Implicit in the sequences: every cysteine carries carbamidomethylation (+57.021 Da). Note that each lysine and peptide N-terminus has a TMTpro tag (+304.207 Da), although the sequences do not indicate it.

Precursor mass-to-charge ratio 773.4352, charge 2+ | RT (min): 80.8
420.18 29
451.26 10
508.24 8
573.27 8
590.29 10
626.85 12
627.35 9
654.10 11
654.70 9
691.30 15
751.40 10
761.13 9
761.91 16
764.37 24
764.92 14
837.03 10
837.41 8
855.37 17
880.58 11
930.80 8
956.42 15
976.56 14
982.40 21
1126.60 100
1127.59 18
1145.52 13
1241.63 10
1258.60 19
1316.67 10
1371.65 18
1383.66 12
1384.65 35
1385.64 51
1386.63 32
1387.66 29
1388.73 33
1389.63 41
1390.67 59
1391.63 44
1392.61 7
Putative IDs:
* DGLTYQYLIR (secure)
Molecular formula: C65[13C]7H113N15[15N]2O20; Mass error: +2.3 ppm; Share of listed intensity explained: 37%; Backbone bonds with an ion: 7 of 9; Order not shown by the fragments: G2-L3, Y5-Q6
Marked peaks:
mz,ion
855.37,y6
956.42,y7 +T
1126.60,y9 +GL
420.18,b1 +D
590.29,b3 +GL
691.30,b4 +T
982.40,b6 +YQ
1145.52,b7 +Y
1258.60,b8 +L
1371.65,b9 +I
1241.63,b8-NH3
764.37,p-H2O++
1127.59,y9 M+1

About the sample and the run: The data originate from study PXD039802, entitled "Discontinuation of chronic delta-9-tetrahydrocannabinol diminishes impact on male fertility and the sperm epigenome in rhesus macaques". The material is from Macaca mulatta. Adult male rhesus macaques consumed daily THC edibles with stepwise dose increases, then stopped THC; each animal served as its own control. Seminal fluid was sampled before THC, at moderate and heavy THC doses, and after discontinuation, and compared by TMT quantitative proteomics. The sample: run type: fraction series; material: seminal fluid; mixed conditions: pre-THC, moderate THC, heavy THC and post-discontinuation samples plus pooled reference. Digestion: trypsin. Instrument | Orbitrap Fusion. Fragments were measured at unit resolution, so match them within 0.5 m/z.